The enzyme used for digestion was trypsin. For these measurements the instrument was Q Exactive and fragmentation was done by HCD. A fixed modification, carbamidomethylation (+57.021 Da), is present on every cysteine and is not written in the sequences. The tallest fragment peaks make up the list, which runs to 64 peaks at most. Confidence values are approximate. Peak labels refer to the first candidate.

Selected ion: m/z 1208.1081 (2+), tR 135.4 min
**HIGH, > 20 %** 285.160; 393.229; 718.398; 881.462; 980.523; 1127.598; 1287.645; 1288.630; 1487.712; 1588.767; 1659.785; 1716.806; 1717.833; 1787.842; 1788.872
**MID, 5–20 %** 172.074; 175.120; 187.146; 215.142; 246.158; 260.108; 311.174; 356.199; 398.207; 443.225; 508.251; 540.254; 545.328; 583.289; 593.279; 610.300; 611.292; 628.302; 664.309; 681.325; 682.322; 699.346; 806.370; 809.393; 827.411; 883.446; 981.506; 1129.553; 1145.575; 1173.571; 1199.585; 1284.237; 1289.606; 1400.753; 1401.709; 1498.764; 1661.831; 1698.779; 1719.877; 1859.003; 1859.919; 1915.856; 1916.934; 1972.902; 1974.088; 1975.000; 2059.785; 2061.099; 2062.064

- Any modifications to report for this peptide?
  No modifications to list.

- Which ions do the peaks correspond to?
  175.120 -> y1, 246.158 -> y2, 393.229 -> y3, 508.251 -> y4, 718.398 -> y6, 881.462 -> y7, 980.523 -> y8, 1127.598 -> y9, 1287.645 -> y10, 1487.712 -> y12, 1588.767 -> y13, 172.074 -> b2, 285.160 -> b3, 356.199 -> b4, 443.225 -> b5, 628.302 -> b8, 699.346 -> b9, 827.411 -> b11, 1288.630 -> b15, 540.254 -> b7-NH3, 610.300 -> b8-H2O, 611.292 -> b8-NH3, 681.325 -> b9-H2O, 682.322 -> b9-NH3, 809.393 -> b11-H2O, 1199.585 -> p-NH3 2+

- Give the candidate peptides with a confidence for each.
  GNLASGGAAGATSLCFVYPLDFAR
Match probability: 0.99

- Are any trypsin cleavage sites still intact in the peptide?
  Zero missed sites.

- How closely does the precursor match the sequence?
  Compared with the calculated m/z (1208.0917), the error amounts to +13.6 ppm.

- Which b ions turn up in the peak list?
  b2, b3, b4, b5, b8, b9, b11 and b15.

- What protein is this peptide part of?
  ADP/ATP translocase 1 (SLC25A4, P12235), residues 115 to 138; number of other genes with the same peptide: 2.